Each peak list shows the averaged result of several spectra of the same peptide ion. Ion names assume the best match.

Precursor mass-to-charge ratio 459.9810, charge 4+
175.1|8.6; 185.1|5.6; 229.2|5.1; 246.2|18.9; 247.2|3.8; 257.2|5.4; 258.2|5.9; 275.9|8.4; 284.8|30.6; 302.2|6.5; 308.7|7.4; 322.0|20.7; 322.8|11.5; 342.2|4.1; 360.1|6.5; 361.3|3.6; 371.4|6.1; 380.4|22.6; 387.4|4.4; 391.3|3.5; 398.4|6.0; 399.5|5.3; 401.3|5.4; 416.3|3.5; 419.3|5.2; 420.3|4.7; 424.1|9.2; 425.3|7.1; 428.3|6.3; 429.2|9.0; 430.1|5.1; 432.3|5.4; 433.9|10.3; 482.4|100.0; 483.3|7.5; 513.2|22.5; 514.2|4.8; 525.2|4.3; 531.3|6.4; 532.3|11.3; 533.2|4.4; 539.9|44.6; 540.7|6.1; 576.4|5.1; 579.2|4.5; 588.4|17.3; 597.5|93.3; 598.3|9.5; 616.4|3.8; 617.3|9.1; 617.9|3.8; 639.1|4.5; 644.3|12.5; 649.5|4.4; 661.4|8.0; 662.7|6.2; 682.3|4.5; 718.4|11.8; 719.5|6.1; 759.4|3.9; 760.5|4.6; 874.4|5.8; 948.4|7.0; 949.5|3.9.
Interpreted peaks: y9²⁺ (482.4) | y11²⁺ (597.5) | y10²⁺ (539.9) | b6²⁺ (380.4) | b4 (513.2) | y9³⁺ (322.0) | y2 (246.2) | y11-H2O²⁺ (588.4) | b5 (644.3) | y13-H2O²⁺ (718.4) | y8²⁺ (433.9) | y1 (175.1) | b7 (874.4) | y4 (432.3) | b4 13C (514.2) | y6 (682.3) | b6 (759.4)
Possible peptides:
  LRNEMDDPALHIADAR (prob. 99%)
Mods: none
Formula: C76H125N25O26S
Monoisotopic mass: 1835.8948 Da
Intensity explained: 57%
Bond coverage: 9 of 15
Protein: Fe(2+) transporter FeoB (feoB, P33650)
Species: Escherichia coli

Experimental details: The analysed material came from Escherichia coli. Ions fragmented via CID. Expect fragment mass errors of up to 0.5 m/z.